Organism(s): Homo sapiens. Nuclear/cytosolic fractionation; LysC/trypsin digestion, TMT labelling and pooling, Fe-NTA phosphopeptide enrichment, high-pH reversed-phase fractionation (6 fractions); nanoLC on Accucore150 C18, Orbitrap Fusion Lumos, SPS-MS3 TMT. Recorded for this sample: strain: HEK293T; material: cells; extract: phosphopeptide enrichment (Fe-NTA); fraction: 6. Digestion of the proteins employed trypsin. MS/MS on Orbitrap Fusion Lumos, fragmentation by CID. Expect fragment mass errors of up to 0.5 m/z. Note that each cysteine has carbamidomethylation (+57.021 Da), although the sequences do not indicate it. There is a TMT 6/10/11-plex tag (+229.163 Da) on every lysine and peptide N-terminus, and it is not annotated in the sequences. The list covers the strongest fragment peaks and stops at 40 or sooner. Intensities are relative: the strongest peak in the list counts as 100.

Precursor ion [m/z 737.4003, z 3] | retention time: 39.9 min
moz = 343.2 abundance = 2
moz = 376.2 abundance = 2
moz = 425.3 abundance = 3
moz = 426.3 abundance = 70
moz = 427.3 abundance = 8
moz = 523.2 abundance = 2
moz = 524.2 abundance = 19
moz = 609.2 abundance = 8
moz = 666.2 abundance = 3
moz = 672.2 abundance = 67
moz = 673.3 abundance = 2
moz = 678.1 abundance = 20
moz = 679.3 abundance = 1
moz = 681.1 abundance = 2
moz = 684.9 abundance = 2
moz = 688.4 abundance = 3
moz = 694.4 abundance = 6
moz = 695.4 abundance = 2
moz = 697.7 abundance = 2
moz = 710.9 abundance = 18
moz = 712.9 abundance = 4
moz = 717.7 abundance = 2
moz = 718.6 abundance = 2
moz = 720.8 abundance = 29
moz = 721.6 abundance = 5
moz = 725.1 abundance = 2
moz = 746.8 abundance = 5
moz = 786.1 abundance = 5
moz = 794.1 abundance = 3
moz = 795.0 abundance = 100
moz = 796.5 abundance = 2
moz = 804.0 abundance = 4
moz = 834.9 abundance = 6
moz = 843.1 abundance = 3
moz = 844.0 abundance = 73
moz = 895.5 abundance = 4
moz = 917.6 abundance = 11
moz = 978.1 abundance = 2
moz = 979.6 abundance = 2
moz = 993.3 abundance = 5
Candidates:
- IT(+79.97)PPAAKPGS(+79.97)PQAK (firm, 98%)
Modified residues: phosphorylation on T2 and phosphorylation on S10
Theoretical neutral mass: 2209.1882 Da
Matched intensity: 77%
Protein match: Nuclear pore complex protein Nup214 (NUP214, P35658)
Position in protein: 669-682
Species: Homo sapiens
Observed mass: 2209.179 Da
Explained peaks:
* 343.2 = b1
* 426.3 = b2-H3PO4
* 427.3 = b2-H3PO4 isotope
* 523.2 = b3-H3PO4
* 524.2 = b2
* 672.2 = y4
* 673.3 = y4 isotope
* 720.8 = b10-H3PO4++
* 795.0 = y12-H3PO4++ or y11++
* 844.0 = y12++
* 895.5 = y7-H3PO4
* 917.6 = b13++
* 993.3 = y7